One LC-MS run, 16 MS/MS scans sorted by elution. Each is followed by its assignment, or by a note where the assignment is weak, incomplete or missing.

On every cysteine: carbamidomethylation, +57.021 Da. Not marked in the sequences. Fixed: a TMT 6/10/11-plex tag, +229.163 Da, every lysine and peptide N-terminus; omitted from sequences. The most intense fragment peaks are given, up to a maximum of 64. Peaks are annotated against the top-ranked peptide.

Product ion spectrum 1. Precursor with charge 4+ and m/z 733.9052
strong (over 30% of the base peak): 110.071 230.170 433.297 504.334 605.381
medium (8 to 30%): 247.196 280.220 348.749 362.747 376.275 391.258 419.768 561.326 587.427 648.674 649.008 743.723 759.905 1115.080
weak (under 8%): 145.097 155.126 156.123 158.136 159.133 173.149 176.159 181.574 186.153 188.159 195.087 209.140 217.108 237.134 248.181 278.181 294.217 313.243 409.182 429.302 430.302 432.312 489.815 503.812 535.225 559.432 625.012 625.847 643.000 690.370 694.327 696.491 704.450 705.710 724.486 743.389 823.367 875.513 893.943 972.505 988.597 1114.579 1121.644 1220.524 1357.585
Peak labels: {"230.170": "intact tag", "433.297": "y2", "605.381": "y4", "504.334": "y3", "110.071": "immonium H", "561.326": "b7^2", "649.008": "b14^3+i", "376.275": "y1", "587.427": "b1", "648.674": "b14^3", "743.723": "b17^3+i", "759.905": "b10-NH3^2", "419.768": "b4^2", "391.258": "b3^2", "362.747": "b2^2", "1115.080": "b17^2+i", "625.847": "b8^2", "743.389": "b17^3", "972.505": "b14^2", "294.217": "b1^2", "559.432": "a1", "1121.644": "b7", "690.370": "b9^2", "724.486": "b2", "409.182": "internal HVGD", "704.450": "y5", "1114.579": "b17^2", "209.140": "internal HV-CO", "988.597": "y8", "237.134": "internal HV", "195.087": "internal HG", "875.513": "y7", "503.812": "b6^2", "696.491": "a2"}
Proposed sequence: KHGGPADEERHVGDLGNVTAGK with an M+1 precursor
How sure: high, 99%
Molecular formula: C117[13C]12H210N35[15N]3O39; Explained intensity: 75%

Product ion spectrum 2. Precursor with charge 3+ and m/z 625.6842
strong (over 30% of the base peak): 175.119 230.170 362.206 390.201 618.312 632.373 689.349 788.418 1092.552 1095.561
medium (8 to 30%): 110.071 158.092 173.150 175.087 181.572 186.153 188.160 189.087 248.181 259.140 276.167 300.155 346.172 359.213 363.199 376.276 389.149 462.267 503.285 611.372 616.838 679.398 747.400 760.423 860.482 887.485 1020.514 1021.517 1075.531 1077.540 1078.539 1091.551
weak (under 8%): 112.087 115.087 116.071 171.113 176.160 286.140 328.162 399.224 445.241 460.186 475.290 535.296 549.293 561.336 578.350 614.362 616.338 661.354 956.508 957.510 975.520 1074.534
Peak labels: {"230.170": "intact tag", "376.276": "y1", "611.372": "b3-NH3", "359.213": "b1", "679.398": "y3", "578.350": "y2", "112.087": "immonium R-NH3", "549.293": "b7^2"}
Proposed sequence: ELRPNEEVTW[Oxidation]K
How sure: low, 40%

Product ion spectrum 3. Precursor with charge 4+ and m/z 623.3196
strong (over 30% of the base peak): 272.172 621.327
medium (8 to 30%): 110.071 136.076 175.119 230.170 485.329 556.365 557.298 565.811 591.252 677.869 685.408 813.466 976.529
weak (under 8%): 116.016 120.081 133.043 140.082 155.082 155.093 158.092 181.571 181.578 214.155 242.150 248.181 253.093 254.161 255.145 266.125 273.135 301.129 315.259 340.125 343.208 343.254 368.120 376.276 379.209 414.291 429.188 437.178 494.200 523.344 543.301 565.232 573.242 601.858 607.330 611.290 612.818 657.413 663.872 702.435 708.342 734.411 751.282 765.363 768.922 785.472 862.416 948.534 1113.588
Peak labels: {"272.172": "y2", "621.327": "b9^2", "110.071": "immonium H", "175.119": "y1", "813.466": "b6", "976.529": "b7", "230.170": "intact tag", "685.408": "b5", "556.365": "b4", "485.329": "b3", "557.298": "b8^2", "677.869": "b10^2", "591.252": "internal PGPSHD", "136.076": "immonium Y", "255.145": "y2-NH3", "414.291": "b2", "253.093": "internal HD", "133.043": "immonium C(cam)", "437.178": "internal PSHD", "343.254": "b1", "266.125": "internal HQ", "862.416": "y8", "708.342": "y6", "734.411": "b11^2", "948.534": "a7", "254.161": "y2-H2O", "765.363": "y7", "785.472": "a6", "429.188": "internal QYH", "315.259": "a1", "158.092": "y1-NH3", "301.129": "internal YH", "340.125": "internal SHD", "1113.588": "b8", "214.155": "internal QI-CO", "242.150": "internal QI", "379.209": "internal HQI", "657.413": "a5", "612.818": "b9-NH3^2", "611.290": "y5", "155.082": "internal PG", "273.135": "internal YH-CO"}
Proposed sequence: LAAAEQYHQILCPGPSHDPR with an M+1 precursor
How sure: high, 99%
Molecular formula: C106[13C]4H170N31[15N]O32S; Explained intensity: 85%

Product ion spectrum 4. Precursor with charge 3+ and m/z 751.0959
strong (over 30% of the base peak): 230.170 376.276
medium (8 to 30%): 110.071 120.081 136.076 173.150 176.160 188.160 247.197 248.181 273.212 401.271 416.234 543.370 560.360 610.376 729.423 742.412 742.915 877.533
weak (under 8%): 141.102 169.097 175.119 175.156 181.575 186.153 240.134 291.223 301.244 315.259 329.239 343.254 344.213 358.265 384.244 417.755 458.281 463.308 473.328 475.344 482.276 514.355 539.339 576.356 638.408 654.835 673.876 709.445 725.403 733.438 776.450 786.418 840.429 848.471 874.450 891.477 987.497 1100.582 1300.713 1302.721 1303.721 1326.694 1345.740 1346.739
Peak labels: {"230.170": "intact tag", "376.276": "y1", "120.081": "immonium F", "136.076": "immonium Y", "877.533": "y6", "458.281": "b2", "358.265": "y1-H2O", "301.244": "a1", "539.339": "b3-H2O", "475.344": "y2", "329.239": "b1", "786.418": "b5", "638.408": "y3", "709.445": "y4"}
Proposed sequence: VEVNDRQGFVPAAYVK with an M+1 precursor
How sure: high, 99%
Molecular formula: C97[13C]8H166N24[15N]2O28; Explained intensity: 38%

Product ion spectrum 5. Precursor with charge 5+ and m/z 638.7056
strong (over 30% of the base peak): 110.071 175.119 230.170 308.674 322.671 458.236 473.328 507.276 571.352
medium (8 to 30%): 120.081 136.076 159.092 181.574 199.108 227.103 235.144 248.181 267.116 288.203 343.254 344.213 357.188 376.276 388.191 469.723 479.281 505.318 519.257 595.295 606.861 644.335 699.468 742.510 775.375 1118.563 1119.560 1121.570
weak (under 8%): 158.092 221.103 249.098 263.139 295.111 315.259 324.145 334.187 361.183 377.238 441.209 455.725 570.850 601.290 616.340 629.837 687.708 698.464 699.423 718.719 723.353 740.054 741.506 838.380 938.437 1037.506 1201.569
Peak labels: {"110.071": "immonium H", "458.236": "y4", "230.170": "intact tag", "507.276": "b2", "322.671": "b3^2", "175.119": "y1", "136.076": "immonium Y", "644.335": "b3", "344.213": "b1", "469.723": "b5^2", "388.191": "b4^2", "479.281": "a2", "159.092": "immonium W", "519.257": "b6^2", "120.081": "immonium F", "267.116": "internal MY-CO", "235.144": "internal YV-CO", "775.375": "b4", "595.295": "y5", "616.340": "a3", "838.380": "y7", "441.209": "y4-NH3", "723.353": "y6", "361.183": "y3", "1037.506": "b6", "324.145": "internal HW", "295.111": "internal MY", "334.187": "internal PVH", "938.437": "b5", "158.092": "y1-NH3", "263.139": "internal YV"}
Proposed sequence: NYHMYVYPVHWQFNELDQHPADR with an M+1 precursor
How sure: high, 99%
Molecular formula: C144[13C]4H203N38[15N]O39S; Explained intensity: 58%

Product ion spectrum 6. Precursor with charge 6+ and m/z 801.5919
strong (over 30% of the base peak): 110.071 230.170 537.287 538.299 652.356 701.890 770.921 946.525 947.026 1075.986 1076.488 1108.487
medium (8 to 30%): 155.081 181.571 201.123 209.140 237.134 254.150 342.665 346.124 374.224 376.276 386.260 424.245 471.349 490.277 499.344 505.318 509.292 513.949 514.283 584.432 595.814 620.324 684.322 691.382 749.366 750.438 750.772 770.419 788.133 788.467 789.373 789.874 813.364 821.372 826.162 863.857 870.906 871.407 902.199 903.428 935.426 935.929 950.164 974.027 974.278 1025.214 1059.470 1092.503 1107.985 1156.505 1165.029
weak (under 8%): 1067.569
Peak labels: {"230.170": "intact tag", "947.026": "y15^2+i", "652.356": "y9^2", "537.287": "b3", "701.890": "y10^2", "110.071": "immonium H", "538.299": "y7^2", "1108.487": "b17^2+i", "946.525": "y15^2", "770.921": "y11^2+i", "770.419": "y11^2", "509.292": "a3", "788.467": "y17^3+i", "813.364": "b5", "424.245": "y5^2", "1107.985": "b17^2", "376.276": "y1", "471.349": "internal LK", "1092.503": "b8-CH4SO", "788.133": "y17^3", "237.134": "internal VH", "595.814": "y8^2", "254.150": "internal PGV", "209.140": "internal VH-CO", "691.382": "y4", "871.407": "b13^2+i", "821.372": "b12^2", "374.224": "b2", "750.772": "y16^3+i", "684.322": "b4", "584.432": "internal ILK", "749.366": "b5-CH4SO", "935.929": "b14^2+i", "155.081": "internal PG", "505.318": "y2", "346.124": "internal TED", "514.283": "y11^3+i", "870.906": "b13^2", "1156.505": "b8", "513.949": "y11^3", "750.438": "y16^3", "935.426": "b14^2", "490.277": "internal PGVVH", "620.324": "b4-CH4SO"}
Proposed sequence: GSYM[Oxidation]EVEDNRSQVETEDLILKPGVVHVIDIDRGEEK with an M+2 precursor
How sure: high, 99%
Molecular formula: C199[13C]12H344N51[15N]3O70S; Explained intensity: 78%

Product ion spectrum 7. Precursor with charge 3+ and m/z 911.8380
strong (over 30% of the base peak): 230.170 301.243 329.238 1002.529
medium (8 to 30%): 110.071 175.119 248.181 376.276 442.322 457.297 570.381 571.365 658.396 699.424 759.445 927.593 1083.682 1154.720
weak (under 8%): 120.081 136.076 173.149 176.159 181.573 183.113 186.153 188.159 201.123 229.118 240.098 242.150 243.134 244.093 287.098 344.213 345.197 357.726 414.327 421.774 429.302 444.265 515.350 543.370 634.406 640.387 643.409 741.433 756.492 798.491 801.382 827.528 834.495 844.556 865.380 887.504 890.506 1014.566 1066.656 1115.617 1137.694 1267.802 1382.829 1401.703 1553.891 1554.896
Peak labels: {"230.170": "intact tag", "329.238": "b1", "1002.529": "b7", "301.243": "a1", "376.276": "y1", "571.365": "b3", "442.322": "b2", "658.396": "b4", "1083.682": "y8-CH4SO", "1154.720": "y9-CH4SO", "927.593": "y6-CH4SO", "759.445": "b5", "1267.802": "y10-CH4SO", "643.409": "y3-NH3", "1554.896": "y13-CH4SO+i", "1401.703": "b11", "887.504": "b6", "287.098": "internal GND", "844.556": "y5", "741.433": "b5-H2O", "515.350": "y2-NH3", "1553.891": "y13-CH4SO", "414.327": "a2", "640.387": "b4-H2O", "1115.617": "b8", "242.150": "internal LAG", "543.370": "a3", "756.492": "y4-NH3", "827.528": "y5-NH3", "1382.829": "y11-CH4SO"}
Proposed sequence: VIESTQDLGNDLAGVM[Oxidation]ALQRK with an M+1 precursor
How sure: high, 99%
Molecular formula: C111[13C]8H204N30[15N]2O38S; Explained intensity: 66%

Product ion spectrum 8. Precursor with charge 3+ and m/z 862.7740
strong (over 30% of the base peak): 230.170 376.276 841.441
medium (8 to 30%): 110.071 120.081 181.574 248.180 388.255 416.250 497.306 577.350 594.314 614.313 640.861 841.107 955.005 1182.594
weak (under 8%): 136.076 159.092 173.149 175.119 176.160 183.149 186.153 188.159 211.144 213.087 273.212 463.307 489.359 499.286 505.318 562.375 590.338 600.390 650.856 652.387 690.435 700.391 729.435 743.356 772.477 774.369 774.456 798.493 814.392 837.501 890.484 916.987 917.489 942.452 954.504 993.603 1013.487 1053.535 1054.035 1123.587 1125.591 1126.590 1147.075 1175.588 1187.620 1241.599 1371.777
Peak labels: {"230.170": "intact tag", "841.441": "precursor-CH4SO^3+i", "376.276": "y1", "388.255": "a1", "640.861": "y9^2", "497.306": "y6^2", "120.081": "immonium F", "614.313": "b3-CH4SO", "416.250": "b1", "577.350": "y3", "841.107": "precursor-CH4SO^3", "955.005": "y15^2+i", "743.356": "b4-CH4SO", "814.392": "b5-CH4SO", "463.307": "y2", "942.452": "b6-CH4SO", "837.501": "y5", "1241.599": "b9-CH4SO", "690.435": "y4", "1013.487": "b7-CH4SO", "159.092": "immonium W", "499.286": "b2-CH4SO", "993.603": "y6", "590.338": "y8^2", "954.504": "y15^2"}
Proposed sequence: WM[Oxidation]DEAQALDTADRFINSK with an M+1 precursor
How sure: high, 98%
Molecular formula: C107[13C]8H179N27[15N]2O36S; Explained intensity: 60%

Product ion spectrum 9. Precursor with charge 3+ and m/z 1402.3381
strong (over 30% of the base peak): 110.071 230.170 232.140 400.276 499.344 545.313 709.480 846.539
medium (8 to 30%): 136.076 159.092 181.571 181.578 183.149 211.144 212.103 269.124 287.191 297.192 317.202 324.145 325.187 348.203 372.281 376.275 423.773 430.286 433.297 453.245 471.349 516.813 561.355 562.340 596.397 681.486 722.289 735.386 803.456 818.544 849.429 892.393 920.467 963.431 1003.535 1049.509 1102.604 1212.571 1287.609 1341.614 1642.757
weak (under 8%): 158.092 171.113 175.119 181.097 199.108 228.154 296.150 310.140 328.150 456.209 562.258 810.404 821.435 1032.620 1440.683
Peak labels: {"499.344": "b3", "709.480": "b5", "400.276": "b2", "230.170": "intact tag", "232.140": "y2", "110.071": "immonium H", "846.539": "b6", "372.281": "a2", "1287.609": "y13", "471.349": "a3", "287.191": "b1", "681.486": "a5", "423.773": "b6^2", "325.187": "internal PLN", "212.103": "internal NP", "1341.614": "y26-NH3^2", "818.544": "a6", "183.149": "internal PL-CO", "1642.757": "y17", "963.431": "y9", "892.393": "y8", "348.203": "internal PLH", "596.397": "b4", "159.092": "immonium W", "324.145": "internal HW", "516.813": "b7^2", "722.289": "y6", "211.144": "internal PL", "269.124": "internal GNP", "136.076": "immonium Y", "453.245": "internal PGGIAG", "562.258": "y5", "456.209": "internal PTEQ", "181.097": "internal PT-H2O", "1032.620": "b7", "171.113": "internal GI", "158.092": "y1-NH3", "810.404": "b13^2", "199.108": "internal PT", "296.150": "internal HW-CO", "310.140": "internal PTE-H2O", "175.119": "y1", "328.150": "internal PTE"}
Proposed sequence: GLVPLHWADDDGNPTEQYPLNPNGSPGGIAGICSQDGR with an M+1 precursor
How sure: fairly high, 90%
Molecular formula: C178[13C]4H276N51[15N]O61S; Explained intensity: 75%

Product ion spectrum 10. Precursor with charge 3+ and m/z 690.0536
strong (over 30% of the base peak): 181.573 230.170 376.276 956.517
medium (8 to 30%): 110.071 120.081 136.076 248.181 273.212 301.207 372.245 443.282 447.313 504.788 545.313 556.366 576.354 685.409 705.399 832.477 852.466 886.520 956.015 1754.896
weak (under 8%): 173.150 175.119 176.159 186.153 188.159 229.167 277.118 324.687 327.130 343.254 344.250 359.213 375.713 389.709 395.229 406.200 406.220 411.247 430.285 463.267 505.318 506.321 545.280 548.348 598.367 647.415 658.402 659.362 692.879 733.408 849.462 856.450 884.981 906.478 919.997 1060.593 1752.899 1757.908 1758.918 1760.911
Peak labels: {"230.170": "intact tag", "376.276": "y1", "685.409": "b5", "120.081": "immonium F", "301.207": "b1", "447.313": "y2", "273.212": "a1", "504.788": "y6^2", "443.282": "b3", "576.354": "y3", "372.245": "b2", "556.366": "b4", "832.477": "b6", "852.466": "y5", "705.399": "y4", "1060.593": "b8", "344.250": "a2", "430.285": "y2-NH3"}
Proposed sequence: AAALEFLN[Deamidated]RFEEAK
How sure: high, 99%
Molecular formula: C89[13C]8H152N20[15N]2O27; Explained intensity: 52%

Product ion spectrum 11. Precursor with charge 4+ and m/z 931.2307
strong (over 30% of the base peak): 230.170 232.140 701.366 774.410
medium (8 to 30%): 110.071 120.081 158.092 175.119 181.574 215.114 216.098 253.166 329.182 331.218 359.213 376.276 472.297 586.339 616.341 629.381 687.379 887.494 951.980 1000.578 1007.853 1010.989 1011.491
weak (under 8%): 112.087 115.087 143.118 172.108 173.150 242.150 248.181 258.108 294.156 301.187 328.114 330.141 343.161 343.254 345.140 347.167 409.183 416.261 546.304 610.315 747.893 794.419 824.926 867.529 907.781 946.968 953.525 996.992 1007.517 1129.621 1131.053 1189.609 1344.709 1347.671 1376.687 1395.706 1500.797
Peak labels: {"232.140": "y2", "701.366": "b4", "230.170": "intact tag", "774.410": "y8", "359.213": "b1", "175.119": "y1", "887.494": "y9", "216.098": "internal SQ", "1000.578": "y10", "1007.853": "y28^3+i", "586.339": "b3", "120.081": "immonium F", "616.341": "y6", "331.218": "a1", "472.297": "b2", "687.379": "y7", "158.092": "y1-NH3", "215.114": "y2-NH3", "329.182": "internal ISAG", "951.980": "b14-NH3^2", "1344.709": "y13", "347.167": "y3", "1129.621": "y11", "907.781": "b22^3", "1007.517": "y28^3", "747.893": "b10^2", "345.140": "internal SQE", "330.141": "y3-NH3", "546.304": "internal IRFE", "824.926": "b12^2", "1500.797": "y15", "112.087": "immonium R-NH3", "953.525": "b6-NH3", "1131.053": "b18-NH3^2", "343.161": "internal LND", "242.150": "internal AGL", "258.108": "internal QE"}
Proposed sequence: ELNDIRFEFTPGRDTAEGVSQELISAGLVDGR with an M+1 precursor
How sure: high, 99%
Molecular formula: C158[13C]4H259N44[15N]O55; Explained intensity: 76%

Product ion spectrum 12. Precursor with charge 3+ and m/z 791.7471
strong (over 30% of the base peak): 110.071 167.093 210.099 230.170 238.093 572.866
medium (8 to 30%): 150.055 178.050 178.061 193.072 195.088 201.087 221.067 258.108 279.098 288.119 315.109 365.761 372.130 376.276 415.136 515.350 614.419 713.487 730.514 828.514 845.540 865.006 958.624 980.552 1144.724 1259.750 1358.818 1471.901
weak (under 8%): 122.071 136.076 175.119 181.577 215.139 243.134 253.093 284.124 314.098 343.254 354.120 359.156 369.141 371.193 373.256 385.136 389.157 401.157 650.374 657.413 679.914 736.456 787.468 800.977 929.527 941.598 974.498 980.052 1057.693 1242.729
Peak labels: {"110.071": "immonium H", "230.170": "intact tag", "657.413": "b4", "343.254": "b1", "175.119": "y1", "136.076": "immonium Y", "650.374": "y5"}
Proposed sequence: LQSVLEEIQCYEPQLHR with an M+2 precursor
How sure: very low, 15%
Could also be: ATSSSSSSSGVGMSVGQGRGK with an M+1 precursor [very low, 15%]
Different peptides fit this precursor.

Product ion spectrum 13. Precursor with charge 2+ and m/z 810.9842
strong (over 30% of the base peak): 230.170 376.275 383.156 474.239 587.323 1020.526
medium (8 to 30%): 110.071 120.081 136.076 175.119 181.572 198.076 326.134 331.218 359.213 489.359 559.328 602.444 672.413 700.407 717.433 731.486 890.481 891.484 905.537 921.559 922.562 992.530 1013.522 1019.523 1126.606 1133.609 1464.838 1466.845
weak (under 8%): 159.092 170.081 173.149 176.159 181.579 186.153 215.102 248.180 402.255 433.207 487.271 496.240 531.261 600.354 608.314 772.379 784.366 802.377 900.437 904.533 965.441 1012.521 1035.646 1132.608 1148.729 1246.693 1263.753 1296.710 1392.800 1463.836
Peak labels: {"474.239": "b2", "230.170": "intact tag", "376.275": "y1", "587.323": "b3", "489.359": "y2", "359.213": "b1", "700.407": "b4", "1019.523": "b6", "891.484": "b5+i", "890.481": "b5", "602.444": "y3", "331.218": "a1", "921.559": "y5", "672.413": "a4", "559.328": "a3", "731.486": "y4", "433.207": "internal IW[Trp->Kynurenin]E", "904.533": "y5-NH3", "159.092": "immonium W", "1132.608": "b7"}
Proposed sequence: EDLIW[Trp->Kynurenin]EILK
How sure: fairly high, 90%
Molecular formula: C70[13C]8H127N13[15N]2O21; Explained intensity: 54%

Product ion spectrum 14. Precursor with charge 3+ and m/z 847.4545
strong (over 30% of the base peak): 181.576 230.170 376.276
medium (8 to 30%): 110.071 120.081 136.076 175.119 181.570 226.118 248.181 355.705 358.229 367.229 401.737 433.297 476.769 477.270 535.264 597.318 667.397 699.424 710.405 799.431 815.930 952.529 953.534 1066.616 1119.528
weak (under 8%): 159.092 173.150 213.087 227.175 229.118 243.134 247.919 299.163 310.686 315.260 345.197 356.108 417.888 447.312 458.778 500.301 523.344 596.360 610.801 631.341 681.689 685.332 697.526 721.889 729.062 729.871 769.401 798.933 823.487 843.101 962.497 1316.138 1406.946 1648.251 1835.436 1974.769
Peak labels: {"230.170": "intact tag", "953.534": "b6+i", "952.529": "b6", "710.405": "b4", "597.318": "b3", "1119.528": "y9", "355.705": "b4^2", "175.119": "y1", "477.270": "b6^2+i", "110.071": "immonium H", "535.264": "y4", "476.769": "b6^2", "367.229": "b1", "823.487": "b5", "299.163": "b3^2"}
Proposed sequence: HTEILEILEIPQLMDTCVR with an M+1 precursor
How sure: fairly high, 90%
Molecular formula: C108[13C]4H188N27[15N]O34S2; Explained intensity: 35%

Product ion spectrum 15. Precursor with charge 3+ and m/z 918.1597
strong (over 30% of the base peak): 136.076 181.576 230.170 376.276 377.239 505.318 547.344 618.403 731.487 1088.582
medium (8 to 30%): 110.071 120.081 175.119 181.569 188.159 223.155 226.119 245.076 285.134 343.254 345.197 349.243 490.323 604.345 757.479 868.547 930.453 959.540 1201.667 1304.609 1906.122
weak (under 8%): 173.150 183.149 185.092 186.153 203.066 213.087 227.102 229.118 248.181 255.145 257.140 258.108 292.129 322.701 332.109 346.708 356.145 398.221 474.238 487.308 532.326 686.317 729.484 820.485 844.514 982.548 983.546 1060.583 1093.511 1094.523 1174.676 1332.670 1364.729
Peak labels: {"230.170": "intact tag", "376.276": "y1", "136.076": "immonium Y", "618.403": "y3", "377.239": "b1", "547.344": "b3", "505.318": "y2", "1088.582": "b8", "731.487": "y4", "110.071": "immonium H", "120.081": "immonium F", "959.540": "b7", "490.323": "b2", "1201.667": "b9", "757.479": "b5", "349.243": "a1", "868.547": "y5", "285.134": "internal FH", "245.076": "internal DE", "487.308": "y2-H2O", "844.514": "b6", "257.140": "internal FH-CO", "332.109": "internal SDE", "203.066": "internal SD", "398.221": "internal FHL", "258.108": "internal QE", "729.484": "a5", "1060.583": "a8", "292.129": "internal YQ", "1364.729": "b10"}
Proposed sequence: FLGPLSDELYQEDFHLLEK with an M+1 precursor
How sure: high, 99%
Molecular formula: C123[13C]8H197N25[15N]2O37; Explained intensity: 67%

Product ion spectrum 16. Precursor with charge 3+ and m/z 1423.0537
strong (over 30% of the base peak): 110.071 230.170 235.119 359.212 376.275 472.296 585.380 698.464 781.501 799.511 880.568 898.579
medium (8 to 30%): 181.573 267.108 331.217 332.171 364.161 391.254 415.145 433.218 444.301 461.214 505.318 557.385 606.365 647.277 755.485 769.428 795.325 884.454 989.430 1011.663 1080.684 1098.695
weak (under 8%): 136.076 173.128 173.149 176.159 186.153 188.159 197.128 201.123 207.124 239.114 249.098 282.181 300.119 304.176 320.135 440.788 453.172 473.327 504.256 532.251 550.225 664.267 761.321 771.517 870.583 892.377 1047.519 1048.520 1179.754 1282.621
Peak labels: {"585.380": "b3", "472.296": "b2", "230.170": "intact tag", "359.212": "b1", "698.464": "b4", "799.511": "b5", "781.501": "b5-H2O", "376.275": "y1", "880.568": "b6-H2O", "110.071": "immonium H", "235.119": "internal PH", "898.579": "b6", "769.428": "y4", "331.217": "a1", "444.301": "a2", "1080.684": "b8-H2O", "461.214": "internal PPHE", "1011.663": "b7", "267.108": "internal HE", "557.385": "a3", "606.365": "y3", "647.277": "internal PPHEAD", "505.318": "y2", "1098.695": "b8", "415.145": "internal DPSD", "884.454": "y5", "332.171": "internal PPH", "364.161": "internal PHE", "453.172": "internal HEAD", "1048.520": "y6+i", "249.098": "internal HE-H2O", "239.114": "internal HE-CO", "550.225": "internal PHEAD", "300.119": "internal DPS", "1047.519": "y6", "532.251": "internal PPHEA", "1179.754": "b9-H2O", "201.123": "internal TV", "173.128": "internal TV-CO", "197.128": "internal VP", "771.517": "a5", "870.583": "a6", "207.124": "internal PH-CO", "136.076": "immonium Y", "664.267": "internal PHEADN"}
Proposed sequence: ELILTVLSVPPHEADNLDPSDDSLGQSFYDYTEK with an M+1 precursor
How sure: fairly high, 90%
Molecular formula: C185[13C]8H295N41[15N]2O65; Explained intensity: 88%

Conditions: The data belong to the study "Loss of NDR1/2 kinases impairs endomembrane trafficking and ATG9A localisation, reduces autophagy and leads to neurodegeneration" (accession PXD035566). Species of origin: Mus musculus. The sample: strain: C57BL/6J background; material: hippocampus; time: postnatal day 20; extract: total proteome (phospho-enrichment flow-through), high-pH reversed-phase fraction; tmt mix: 5 control and 5 Ndr1/2 double knockout hippocampi; fraction: high-pH fraction 4. Digestion: trypsin. Measured on Orbitrap Eclipse (HCD).